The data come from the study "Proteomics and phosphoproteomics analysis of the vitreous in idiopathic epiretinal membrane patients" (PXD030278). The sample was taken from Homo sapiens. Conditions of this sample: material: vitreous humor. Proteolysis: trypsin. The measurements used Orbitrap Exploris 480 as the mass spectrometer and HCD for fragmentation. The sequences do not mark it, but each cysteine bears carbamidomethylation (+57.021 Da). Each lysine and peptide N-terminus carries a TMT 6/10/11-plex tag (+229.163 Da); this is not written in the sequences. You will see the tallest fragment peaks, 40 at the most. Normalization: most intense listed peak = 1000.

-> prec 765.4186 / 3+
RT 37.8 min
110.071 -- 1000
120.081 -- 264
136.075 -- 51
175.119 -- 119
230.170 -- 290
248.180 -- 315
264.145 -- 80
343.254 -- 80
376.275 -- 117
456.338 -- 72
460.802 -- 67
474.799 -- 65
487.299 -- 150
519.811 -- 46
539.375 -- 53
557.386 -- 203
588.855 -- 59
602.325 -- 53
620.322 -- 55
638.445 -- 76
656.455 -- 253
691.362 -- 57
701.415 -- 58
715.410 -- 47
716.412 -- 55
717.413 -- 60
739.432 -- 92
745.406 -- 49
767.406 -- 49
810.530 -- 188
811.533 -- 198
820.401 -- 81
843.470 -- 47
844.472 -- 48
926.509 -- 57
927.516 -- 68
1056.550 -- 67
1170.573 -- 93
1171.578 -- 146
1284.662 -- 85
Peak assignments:
175.119 y1
487.299 y4
602.325 y5
715.410 y6
843.470 y7
343.254 b1
456.338 b2
557.386 b3
656.455 b4
810.530 b6
926.509 y8-CH4SO
1170.573 y10-CH4SO
539.375 b3-H2O
638.445 b4-H2O
110.071 imm(H)
230.170 cleaved tag
811.533 b6 13C
844.472 y7 13C
What it could be: {"ILTVPGHLDEM[+15.9949]QLDIQAR": "probable, 90%"}
Modified residues: oxidation on M11
Elemental formula: C97[13C]4H169N26[15N]O31S
Explained intensity: 60%
Bonds covered: 10 of 17
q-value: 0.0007
Order not shown by the fragments: P5-G6, H7-M11, I15-A17